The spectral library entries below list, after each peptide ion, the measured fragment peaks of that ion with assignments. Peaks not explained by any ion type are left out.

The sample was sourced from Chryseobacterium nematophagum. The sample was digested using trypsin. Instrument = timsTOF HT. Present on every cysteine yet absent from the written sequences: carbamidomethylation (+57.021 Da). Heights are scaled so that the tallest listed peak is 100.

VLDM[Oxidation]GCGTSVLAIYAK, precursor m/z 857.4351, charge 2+
MZ 381.215 INT 100 (y3),
MZ 447.227 INT 15 (a4),
MZ 475.227 INT 23 (b4),
MZ 494.297 INT 17 (y4),
MZ 565.339 INT 61 (y5),
MZ 678.416 INT 80 (y6),
MZ 693.847 INT 19 (y13++),
MZ 751.355 INT 70 (y14++),
MZ 777.484 INT 26 (y7),
MZ 807.902 INT 18 (y15++),
MZ 850.339 INT 29 (b8),
MZ 864.525 INT 55 (y8),
MZ 919.366 INT 14 (b9-H2O),
MZ 965.570 INT 26 (y9),
MZ 1022.588 INT 57 (y10),
MZ 1182.622 INT 33 (y11),
MZ 1239.634 INT 64 (y12)
Chance of being right: 99%

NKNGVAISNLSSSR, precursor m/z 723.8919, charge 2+
MZ 226.117 INT 1 (b2-NH3),
MZ 357.187 INT 3 (b3),
MZ 414.209 INT 2 (b4),
MZ 485.286 INT 2 (a5),
MZ 496.252 INT 3 (b5-NH3),
MZ 513.277 INT 4 (b5),
MZ 549.297 INT 2 (y5),
MZ 567.296 INT 1 (b6-NH3),
MZ 663.344 INT 3 (y6),
MZ 680.376 INT 1 (b7-NH3),
MZ 697.400 INT 3 (b7),
MZ 714.879 INT 3 (prec-H2O++),
MZ 715.378 INT 8 (prec-NH3++),
MZ 750.376 INT 12 (y7),
MZ 863.455 INT 7 (y8),
MZ 934.495 INT 18 (y9),
MZ 1033.564 INT 4 (y10),
MZ 1090.587 INT 9 (y11),
MZ 1204.630 INT 12 (y12),
MZ 1332.737 INT 5 (y13),
MZ 1446.768 INT 100 (prec)
Chance of being right: 99%